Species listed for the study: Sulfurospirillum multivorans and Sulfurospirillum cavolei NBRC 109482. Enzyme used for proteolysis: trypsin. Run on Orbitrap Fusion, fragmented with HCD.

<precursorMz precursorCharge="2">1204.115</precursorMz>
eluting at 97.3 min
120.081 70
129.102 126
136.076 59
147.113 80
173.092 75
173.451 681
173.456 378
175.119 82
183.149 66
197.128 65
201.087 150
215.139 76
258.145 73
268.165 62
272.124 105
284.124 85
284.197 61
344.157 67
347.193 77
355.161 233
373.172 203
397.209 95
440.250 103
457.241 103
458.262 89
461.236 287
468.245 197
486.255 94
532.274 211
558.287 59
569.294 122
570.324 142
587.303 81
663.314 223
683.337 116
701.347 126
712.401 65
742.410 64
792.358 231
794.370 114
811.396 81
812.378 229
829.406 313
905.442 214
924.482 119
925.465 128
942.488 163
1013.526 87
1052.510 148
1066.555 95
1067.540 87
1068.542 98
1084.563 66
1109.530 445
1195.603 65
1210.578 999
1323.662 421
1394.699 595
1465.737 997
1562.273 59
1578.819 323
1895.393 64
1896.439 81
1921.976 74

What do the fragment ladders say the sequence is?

With m/z 1204.115 and charge 2+, the precursor has a neutral mass of 2406.215 Da.

Beginning at water plus a proton (19.018), read the y ions from the C-terminus:
y1 147.113: +128.095 = K
y3 347.193: +200.080 = tentatively A + E, order unknown
y4 461.236: +114.043 = N
y5 532.274: +71.038 = A
y6 663.314: +131.040 = M
y7 792.358: +129.044 = E
y8 905.442: +113.084 = L/I
y9 1052.510: +147.068 = F
y10 1109.530: +57.020 = G
y11 1210.578: +101.048 = T
y12 1323.662: +113.084 = L/I
y13 1394.699: +71.037 = A
y14 1465.737: +71.038 = A
y15 1578.819: +113.082 = L/I
y 1921.976: +343.157 = unidentified residues
From the last y ion to the intact peptide (MH+): 485.25 = unidentified residues

b series, N-terminal end first, starting from the mass of a proton (1.007):
b2 201.087: +200.080 = tentatively A + E, order unknown
b3 272.124: +71.037 = A
b4 373.172: +101.048 = T
b5 486.255: +113.083 = L/I
b6 587.303: +101.048 = T
b7 701.347: +114.044 = N
b8 829.406: +128.059 = Q
b9 942.488: +113.082 = L/I
b10 1013.526: +71.038 = A
b11 1084.563: +71.037 = A

Combined: <200.080>ATLTNQLAALTGFLEMAN<200.080>K. These steps give only the mass of each gap. Mass does not tell L from I, so L stands for either.

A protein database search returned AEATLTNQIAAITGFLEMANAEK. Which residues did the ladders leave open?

AE weighs 200.080, for the gap of 200.080.
AE weighs 200.080, for the gap of 200.080.
Its calculated mass is 2406.210 Da, and the precursor gives 2406.215.

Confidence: confident, 99%
Labelled peaks: 1210.58: y11+ | 1465.74: y14+ | 1394.70: y13+ | 1109.53: y10+ | 1323.66: y12+ | 1578.82: y15+ | 829.41: b8+ | 461.24: y4+ | 355.16: b4-H2O+ | 792.36: y7+ | 812.38: b8-NH3+ | 663.31: y6+ | 905.44: y8+ | 532.27: y5+ | 373.17: b4+ | 468.25: b5-H2O+ | 942.49: b9+ | 201.09: b2+ | 1052.51: y9+ | 925.47: b9-NH3+ | 701.35: b7+ | 129.10: y1-H2O+ | 569.29: b6-H2O+ | 924.48: b9-H2O+ | 683.34: b7-H2O+ | 272.12: b3+ | 457.24: LTNQ internal | 1068.54: b11-NH3+ M+1 | 1066.56: b11-H2O+ | 486.26: b5+ | 458.26: a5+ | 1067.54: b11-NH3+ | 1013.53: b10+ | 587.30: b6+ | 811.40: b8-H2O+ | 147.11: y1+ | 347.19: y3+ | 215.14: TL internal | 173.09: a2+ | 1921.98: y18+ | 258.15: y2-H2O+ | 120.08: imm F | 344.16: TNQ internal | 1084.56: b11+ | 1195.60: precursor-NH3++ | 197.13: TL-H2O internal